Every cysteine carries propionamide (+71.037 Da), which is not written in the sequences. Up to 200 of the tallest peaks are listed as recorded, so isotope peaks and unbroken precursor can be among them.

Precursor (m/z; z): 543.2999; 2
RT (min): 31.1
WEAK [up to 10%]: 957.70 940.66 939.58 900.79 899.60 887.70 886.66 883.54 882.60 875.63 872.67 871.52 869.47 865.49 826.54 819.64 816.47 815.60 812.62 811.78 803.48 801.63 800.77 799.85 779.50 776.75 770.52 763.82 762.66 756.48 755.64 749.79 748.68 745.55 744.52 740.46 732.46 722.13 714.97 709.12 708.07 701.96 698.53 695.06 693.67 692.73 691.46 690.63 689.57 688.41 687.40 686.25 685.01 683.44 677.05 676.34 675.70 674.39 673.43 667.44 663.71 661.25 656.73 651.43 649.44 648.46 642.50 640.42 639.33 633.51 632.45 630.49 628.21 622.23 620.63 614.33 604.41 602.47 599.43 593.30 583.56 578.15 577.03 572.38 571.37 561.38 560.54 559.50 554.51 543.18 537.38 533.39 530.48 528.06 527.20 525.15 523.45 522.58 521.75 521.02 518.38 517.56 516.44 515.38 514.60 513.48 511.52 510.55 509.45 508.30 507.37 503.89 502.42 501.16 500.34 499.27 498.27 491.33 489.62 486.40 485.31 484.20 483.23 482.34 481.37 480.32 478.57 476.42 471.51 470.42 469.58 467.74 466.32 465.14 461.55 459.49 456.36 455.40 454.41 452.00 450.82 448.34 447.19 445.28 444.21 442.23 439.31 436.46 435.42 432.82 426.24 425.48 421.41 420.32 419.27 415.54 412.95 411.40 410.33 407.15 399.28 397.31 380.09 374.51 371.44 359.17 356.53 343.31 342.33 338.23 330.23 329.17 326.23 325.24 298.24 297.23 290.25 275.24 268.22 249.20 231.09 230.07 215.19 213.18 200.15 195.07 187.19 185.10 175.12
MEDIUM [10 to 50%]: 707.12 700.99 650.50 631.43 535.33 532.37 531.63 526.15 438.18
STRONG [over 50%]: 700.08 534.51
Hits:
  QAAAIVLEDR (99%)
Chemical formula: C46H80N14O16; Mass error: -2.2 ppm; Intensity explained: 35%; Bonds covered: 6 of 9; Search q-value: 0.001; Precursor neutral mass: 1084.585 Da; Residues whose order the peaks leave open: Q1-A2, E8-R10
Fragment assignments: b4-NH3 325.24, y3 419.27, y3 iso1 420.32, b5-NH3 438.18, b5-NH3 iso1 439.31, b5 455.40, y4 532.37, y4 iso1 533.39, precursor-H2O++ 534.51, y5 631.43, y5 iso1 632.45, b7-NH3 650.50, b7-NH3 iso1 651.43, y6 744.52, y6 iso1 745.55, y7 815.60, y7 iso1 816.47, y8 886.66, y8 iso1 887.70

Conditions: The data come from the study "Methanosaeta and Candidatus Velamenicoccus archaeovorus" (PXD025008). Experimental condition: run type: fraction series; organism: Methanosaeta and Candidatus Velamenicoccus archaeovorus (enrichment culture); material: cells; medium: methanogenic medium with limonene as carbon source; fraction: gel slice 01. For digestion, trypsin was used. Spectra were recorded on LTQ Orbitrap Velos using CID fragmentation. MS2 resolution: low (0.5 m/z tolerance).